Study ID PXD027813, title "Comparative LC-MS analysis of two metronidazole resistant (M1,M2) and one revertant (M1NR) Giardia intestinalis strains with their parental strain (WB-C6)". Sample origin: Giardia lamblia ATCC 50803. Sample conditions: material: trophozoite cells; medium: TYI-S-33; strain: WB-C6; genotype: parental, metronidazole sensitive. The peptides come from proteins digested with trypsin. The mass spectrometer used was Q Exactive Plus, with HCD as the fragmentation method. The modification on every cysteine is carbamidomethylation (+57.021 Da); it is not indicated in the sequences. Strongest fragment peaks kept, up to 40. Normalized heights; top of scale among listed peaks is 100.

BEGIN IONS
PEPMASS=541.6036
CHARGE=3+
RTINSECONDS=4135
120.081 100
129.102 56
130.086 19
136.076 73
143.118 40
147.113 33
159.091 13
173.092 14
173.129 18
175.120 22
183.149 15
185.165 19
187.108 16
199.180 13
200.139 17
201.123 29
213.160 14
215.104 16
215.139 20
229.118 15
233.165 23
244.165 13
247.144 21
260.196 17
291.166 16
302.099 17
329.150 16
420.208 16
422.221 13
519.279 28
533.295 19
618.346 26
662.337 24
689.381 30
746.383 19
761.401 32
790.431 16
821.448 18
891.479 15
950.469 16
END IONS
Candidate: VDEGMSITTAVVEGSK
Probability: 0.99
Modifications: none
Matched intensity: 32%
Cleavages seen: 9 of 15
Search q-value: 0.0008
Protein's organism: Giardia intestinalis
Observed mass: 1621.789 Da
Residues the ladder does not order: V1-D2, E3-I7, G14-S15
Marked peaks:
  147.113 y1
  291.166 y3
  420.208 y4
  519.279 y5
  618.346 y6
  689.381 y7
  790.431 y8
  891.479 y9
  215.104 b2
  129.102 y1-H2O
  130.086 y1-NH3
  187.108 a2
  302.099 internal-DEG